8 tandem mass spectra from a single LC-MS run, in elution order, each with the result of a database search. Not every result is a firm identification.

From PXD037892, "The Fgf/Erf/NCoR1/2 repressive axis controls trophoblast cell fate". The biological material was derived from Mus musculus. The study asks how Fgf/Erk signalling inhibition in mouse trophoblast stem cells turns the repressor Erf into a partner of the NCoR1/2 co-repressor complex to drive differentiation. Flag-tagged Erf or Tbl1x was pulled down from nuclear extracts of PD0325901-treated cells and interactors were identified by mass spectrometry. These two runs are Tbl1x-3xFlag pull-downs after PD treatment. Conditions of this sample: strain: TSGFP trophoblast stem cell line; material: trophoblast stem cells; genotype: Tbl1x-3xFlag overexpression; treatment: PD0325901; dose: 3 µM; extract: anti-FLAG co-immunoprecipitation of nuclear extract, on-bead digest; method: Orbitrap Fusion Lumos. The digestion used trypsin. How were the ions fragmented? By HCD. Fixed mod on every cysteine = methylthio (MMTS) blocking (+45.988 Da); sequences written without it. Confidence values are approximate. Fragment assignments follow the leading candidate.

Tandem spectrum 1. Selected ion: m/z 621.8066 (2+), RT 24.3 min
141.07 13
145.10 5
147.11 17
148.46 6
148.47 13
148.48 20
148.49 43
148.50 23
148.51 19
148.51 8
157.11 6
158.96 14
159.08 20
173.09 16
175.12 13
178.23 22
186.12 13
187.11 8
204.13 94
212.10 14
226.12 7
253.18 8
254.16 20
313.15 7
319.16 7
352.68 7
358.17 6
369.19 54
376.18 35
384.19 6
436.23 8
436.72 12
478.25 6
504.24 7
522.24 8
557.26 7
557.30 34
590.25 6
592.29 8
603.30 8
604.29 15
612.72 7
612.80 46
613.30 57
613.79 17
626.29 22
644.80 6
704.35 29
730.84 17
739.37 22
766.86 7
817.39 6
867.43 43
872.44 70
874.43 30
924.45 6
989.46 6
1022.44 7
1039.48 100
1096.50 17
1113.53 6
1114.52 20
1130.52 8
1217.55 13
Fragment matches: [(147.11, "y1 +K"), (204.13, "y2 +G"), (319.16, "y3 +D"), (376.18, "y4 +G"), (504.24, "y5 +Q"), (874.43, "y8 +Q[Deamidated]QL"), (989.46, "y9 +D"), (254.16, "b2 +RP"), (369.19, "b3 +D"), (626.29, "b5 +Q[Deamidated]Q"), (739.37, "b6 +L"), (867.43, "b7 +Q"), (924.45, "b8 +G"), (1039.48, "b9 +D"), (1096.50, "b10 +G"), (186.12, "y2-H2O"), (187.11, "y2-NH3"), (358.17, "y4-H2O"), (1022.44, "b9-NH3"), (612.80, "precursor-H2O 2+"), (613.30, "precursor-NH3 2+")]
Match: RPDQ[Deamidated]QLQGDGK
Probability correct: 0.55
Also possible: RPDQQ[Deamidated]LQGDGK 0.45

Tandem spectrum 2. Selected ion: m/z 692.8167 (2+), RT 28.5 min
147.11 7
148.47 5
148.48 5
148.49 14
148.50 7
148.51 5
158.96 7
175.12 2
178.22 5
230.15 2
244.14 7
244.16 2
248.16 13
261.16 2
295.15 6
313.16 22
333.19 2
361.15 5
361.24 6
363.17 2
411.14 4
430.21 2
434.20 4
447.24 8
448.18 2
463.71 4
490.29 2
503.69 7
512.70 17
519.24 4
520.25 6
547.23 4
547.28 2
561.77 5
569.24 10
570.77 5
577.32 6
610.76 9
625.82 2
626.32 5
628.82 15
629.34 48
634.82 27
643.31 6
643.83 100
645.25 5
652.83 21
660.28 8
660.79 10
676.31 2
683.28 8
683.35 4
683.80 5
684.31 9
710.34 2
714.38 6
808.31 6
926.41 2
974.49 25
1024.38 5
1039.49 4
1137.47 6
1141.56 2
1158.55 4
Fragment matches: [(147.11, "y1 +K"), (248.16, "y2 +T"), (361.24, "y3 +L"), (490.29, "y4 +E"), (577.32, "y5 +S"), (714.38, "y6 +H"), (974.49, "y8 +PY"), (244.14, "b2 +RS"), (411.14, "b3 +S[Phospho]"), (808.31, "b6 +PYH"), (448.18, "b7 2+ +S"), (1024.38, "b8 +E"), (512.70, "b8 2+"), (1137.47, "b9 +L"), (569.24, "b9 2+"), (230.15, "y2-H2O"), (313.16, "b3-H3PO4"), (710.34, "b6-H3PO4"), (926.41, "b8-H3PO4"), (463.71, "b8-H3PO4 2+"), (503.69, "b8-H2O 2+"), (1039.49, "b9-H3PO4"), (520.25, "b9-H3PO4 2+"), (570.77, "b10-H3PO4 2+"), (610.76, "b10-H2O 2+"), (643.83, "precursor-H3PO4 2+")]
Match: RSS[Phospho]PYHSELTK
Probability correct: 0.98

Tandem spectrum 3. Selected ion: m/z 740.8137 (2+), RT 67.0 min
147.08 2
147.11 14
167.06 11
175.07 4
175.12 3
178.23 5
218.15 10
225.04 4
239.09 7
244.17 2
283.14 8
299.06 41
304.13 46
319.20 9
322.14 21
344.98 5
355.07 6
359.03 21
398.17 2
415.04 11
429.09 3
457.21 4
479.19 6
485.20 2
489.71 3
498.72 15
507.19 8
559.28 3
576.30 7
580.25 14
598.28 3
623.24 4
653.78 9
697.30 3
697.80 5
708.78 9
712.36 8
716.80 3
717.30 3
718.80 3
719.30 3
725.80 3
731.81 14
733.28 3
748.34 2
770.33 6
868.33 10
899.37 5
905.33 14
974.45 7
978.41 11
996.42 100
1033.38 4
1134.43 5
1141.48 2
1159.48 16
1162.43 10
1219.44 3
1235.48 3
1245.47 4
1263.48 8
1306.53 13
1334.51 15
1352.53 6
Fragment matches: [(147.11, "y1 +K"), (218.15, "y2 +A"), (319.20, "y3 +T"), (576.30, "y5 +QE"), (748.34, "y7 +GD"), (899.37, "y8 +E[Cation:Na]"), (996.42, "y9 +P"), (498.72, "y9 2+"), (1159.48, "y10 +Y"), (580.25, "y10 2+"), (653.78, "y11 2+ +F"), (697.30, "y12 2+ +S"), (175.07, "b2 +SS"), (322.14, "b3 +F"), (485.20, "b4 +Y"), (733.28, "b6 +PE[Cation:Na]"), (905.33, "b8 +GD"), (1033.38, "b9 +Q"), (1162.43, "b10 +E"), (1263.48, "b11 +T"), (1334.51, "b12 +A"), (559.28, "y5-NH3"), (978.41, "y9-H2O"), (489.71, "y9-H2O 2+"), (1141.48, "y10-H2O"), (304.13, "b3-H2O"), (1245.47, "b11-H2O"), (147.08, "a2"), (457.21, "a4"), (1134.43, "a10"), (1235.48, "a11"), (731.81, "precursor-H2O 2+"), (398.17, "SFY internal"), (697.80, "y12 2+ 13C")]
Match: SSFYPEGDQETAK and a sodium ion in place of a proton (+21.982 Da), position not fixed by the fragments
Probability correct: 0.90

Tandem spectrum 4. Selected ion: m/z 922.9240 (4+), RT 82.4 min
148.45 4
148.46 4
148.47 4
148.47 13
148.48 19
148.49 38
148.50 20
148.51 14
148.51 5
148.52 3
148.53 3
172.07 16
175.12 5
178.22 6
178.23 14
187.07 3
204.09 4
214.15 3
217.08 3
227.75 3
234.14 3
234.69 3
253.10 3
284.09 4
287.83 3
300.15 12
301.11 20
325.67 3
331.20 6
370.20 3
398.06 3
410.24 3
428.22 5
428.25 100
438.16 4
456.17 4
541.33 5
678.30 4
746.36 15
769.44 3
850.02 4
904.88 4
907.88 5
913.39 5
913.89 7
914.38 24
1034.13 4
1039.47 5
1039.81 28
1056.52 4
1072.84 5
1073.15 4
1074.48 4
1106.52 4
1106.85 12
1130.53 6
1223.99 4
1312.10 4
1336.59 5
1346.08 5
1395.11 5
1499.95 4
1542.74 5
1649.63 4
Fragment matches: [(234.14, "y2 +SK"), (331.20, "y3 +P"), (428.25, "y4 +P"), (541.33, "y5 +I"), (769.44, "y7 +VE"), (1056.52, "y10 +DGD"), (1542.74, "y14"), (1039.47, "y29 3+"), (172.07, "b2 +NG"), (301.11, "b3 +E"), (410.24, "y4-H2O"), (284.09, "b3-NH3"), (456.17, "b5-NH3"), (1039.81, "y29 3+ 13C")]
Match: NGEATVN[Deamidated]GEENGAHAINNHSKPM[Oxidation]EIDGDVEIPPSK selected as M+1
Probability correct: 0.40
Also possible: NGEATVNGEEN[Deamidated]GAHAINNHSKPM[Oxidation]EIDGDVEIPPSK selected as M+1 0.35; NGEATVNGEENGAHAINN[Deamidated]HSKPM[Oxidation]EIDGDVEIPPSK selected as M+1 0.05; NGEATVNGEENGAHAIN[Deamidated]NHSKPM[Oxidation]EIDGDVEIPPSK selected as M+1 0.05

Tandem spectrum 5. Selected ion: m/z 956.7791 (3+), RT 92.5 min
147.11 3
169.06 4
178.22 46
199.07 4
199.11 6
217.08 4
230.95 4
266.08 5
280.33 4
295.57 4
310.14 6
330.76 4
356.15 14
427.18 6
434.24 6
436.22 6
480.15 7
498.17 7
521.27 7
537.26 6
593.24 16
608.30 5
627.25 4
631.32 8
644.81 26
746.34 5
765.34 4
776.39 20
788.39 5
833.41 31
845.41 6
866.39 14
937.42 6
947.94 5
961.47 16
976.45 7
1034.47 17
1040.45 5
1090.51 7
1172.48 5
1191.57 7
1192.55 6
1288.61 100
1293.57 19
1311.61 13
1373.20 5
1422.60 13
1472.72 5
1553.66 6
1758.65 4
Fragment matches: [(436.22, "y4"), (537.26, "y5 +T"), (608.30, "y6 +A"), (776.39, "y8 +PA"), (833.41, "y9 +G"), (961.47, "y10 +Q"), (1090.51, "y11 +E"), (1191.57, "y12 +T"), (1288.61, "y13 +P"), (644.81, "y13 2+"), (1472.72, "y15 +AL"), (217.08, "b2 +ES"), (627.25, "b6"), (866.39, "b9 +PAA"), (1040.45, "b11 +SS"), (199.07, "b2-H2O"), (199.11, "PT internal"), (356.15, "PEE internal"), (427.18, "PEEA internal"), (434.24, "PPPAA internal"), (521.27, "PPPAAS internal")]
Match: ESSEPPPAASSPEEALPTEQGPAATSSSR selected as M+1
Probability correct: 0.99

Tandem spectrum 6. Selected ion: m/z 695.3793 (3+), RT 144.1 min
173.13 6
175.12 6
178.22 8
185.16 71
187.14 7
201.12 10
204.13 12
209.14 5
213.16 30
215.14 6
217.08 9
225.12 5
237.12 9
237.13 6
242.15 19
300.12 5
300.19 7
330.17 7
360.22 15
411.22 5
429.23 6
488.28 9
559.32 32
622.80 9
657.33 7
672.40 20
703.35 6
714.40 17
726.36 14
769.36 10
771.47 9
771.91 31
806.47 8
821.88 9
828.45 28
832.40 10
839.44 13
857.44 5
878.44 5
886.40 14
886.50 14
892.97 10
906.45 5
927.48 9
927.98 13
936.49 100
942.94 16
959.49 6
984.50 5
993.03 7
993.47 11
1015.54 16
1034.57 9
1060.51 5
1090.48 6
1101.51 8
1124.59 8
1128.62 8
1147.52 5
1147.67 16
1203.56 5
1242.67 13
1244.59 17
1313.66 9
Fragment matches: [(204.13, "y2 +GK"), (360.22, "y4 +GV"), (488.28, "y5 +Q"), (559.32, "y6 +A"), (672.40, "y7 +I"), (771.47, "y8 +V"), (886.50, "y9 +D"), (1015.54, "y10 +E"), (1128.62, "y11 +I"), (1242.67, "y12 +N"), (714.40, "y14 2+ +GK"), (771.91, "y15 2+ +N[Deamidated]"), (828.45, "y16 2+ +L"), (892.97, "y17 2+ +E"), (936.49, "y18 2+ +S"), (993.03, "y19 2+ +I"), (213.16, "b2 +VI"), (300.19, "b3 +S"), (429.23, "b4 +E"), (1313.66, "b12"), (657.33, "b12 2+"), (927.48, "y18-H2O 2+"), (927.98, "y18-NH3 2+"), (411.22, "b4-H2O"), (185.16, "a2"), (173.13, "IS-CO internal"), (201.12, "IS internal"), (217.08, "SE internal"), (330.17, "ISE internal")]
Match: VISELN[Deamidated]GKNIEDVIAQGVGK
Probability correct: 0.99

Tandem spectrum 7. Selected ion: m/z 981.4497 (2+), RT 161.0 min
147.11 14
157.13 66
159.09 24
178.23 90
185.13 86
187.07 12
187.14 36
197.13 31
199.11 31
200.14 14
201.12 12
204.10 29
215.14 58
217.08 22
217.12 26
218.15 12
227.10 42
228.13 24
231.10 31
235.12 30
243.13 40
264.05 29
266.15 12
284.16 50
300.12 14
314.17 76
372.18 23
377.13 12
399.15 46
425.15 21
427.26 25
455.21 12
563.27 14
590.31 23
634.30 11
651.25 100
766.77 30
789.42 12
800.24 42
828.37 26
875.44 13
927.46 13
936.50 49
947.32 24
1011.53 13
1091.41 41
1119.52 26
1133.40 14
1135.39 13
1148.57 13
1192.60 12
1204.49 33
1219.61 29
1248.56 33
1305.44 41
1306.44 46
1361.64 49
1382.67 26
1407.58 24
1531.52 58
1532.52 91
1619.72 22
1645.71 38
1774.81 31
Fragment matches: [(204.10, "y2 +AN"), (1407.58, "y12"), (185.13, "b2 +AI"), (314.17, "b3 +E"), (427.26, "b4 +L"), (789.42, "b7 +QPH"), (936.50, "b8 +F"), (1148.57, "b10 +PD"), (1219.61, "b11 +A"), (1382.67, "b12 +Y"), (1645.71, "b14 +CN"), (187.07, "y2-NH3"), (157.13, "a2"), (377.13, "CNL internal")]
Match: AIELQPHFPDAYCNLAN
Probability correct: 0.99

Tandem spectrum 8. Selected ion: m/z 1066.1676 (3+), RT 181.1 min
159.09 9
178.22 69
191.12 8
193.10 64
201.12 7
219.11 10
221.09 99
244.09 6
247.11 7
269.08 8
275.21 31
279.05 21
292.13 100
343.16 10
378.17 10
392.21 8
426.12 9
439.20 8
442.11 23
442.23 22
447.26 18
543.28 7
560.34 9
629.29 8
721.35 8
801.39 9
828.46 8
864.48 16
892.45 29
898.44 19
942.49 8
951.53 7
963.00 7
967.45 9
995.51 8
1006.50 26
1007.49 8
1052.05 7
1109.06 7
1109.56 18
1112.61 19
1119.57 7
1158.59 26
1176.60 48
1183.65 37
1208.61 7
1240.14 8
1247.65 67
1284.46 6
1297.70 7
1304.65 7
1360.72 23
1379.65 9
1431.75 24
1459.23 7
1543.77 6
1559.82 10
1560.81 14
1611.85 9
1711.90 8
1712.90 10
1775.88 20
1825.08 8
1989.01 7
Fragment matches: [(275.21, "y2 +KK"), (447.26, "y4 +GD"), (560.34, "y5 +L"), (892.45, "y8 +GM[Oxidation]Q"), (1006.50, "y9 +N"), (1119.57, "y10 +L"), (1176.60, "y11 +G"), (1247.65, "y12 +A"), (1360.72, "y13 +I"), (1431.75, "y14 +A"), (1559.82, "y15 +Q"), (1775.88, "y17 +TD"), (1989.01, "y19 +NV"), (1109.06, "y21 2+ +DI"), (1158.59, "y22 2+ +V"), (1240.14, "y23 2+ +Y"), (1304.65, "y24 2+ +E"), (221.09, "b2 +GY"), (292.13, "b3 +A"), (439.20, "b4 +F"), (828.46, "y8-CH4SO"), (1112.61, "y11-CH4SO"), (1183.65, "y12-CH4SO"), (1711.90, "y17-CH4SO"), (193.10, "a2"), (191.12, "AF-CO internal"), (201.12, "VT internal"), (219.11, "AF internal"), (244.09, "DQ internal"), (279.05, "CE internal"), (343.16, "DIN internal"), (378.17, "YVD internal"), (426.12, "FCE internal"), (442.11, "CEY internal"), (442.23, "VDIN internal"), (1109.56, "y21 2+ 13C"), (1560.81, "y15 13C"), (1712.90, "y17-CH4SO 13C")]
Match: GYAFCEYVDINVTDQAIAGLNGM[Oxidation]QLGDKK selected as M+1
Probability correct: 0.99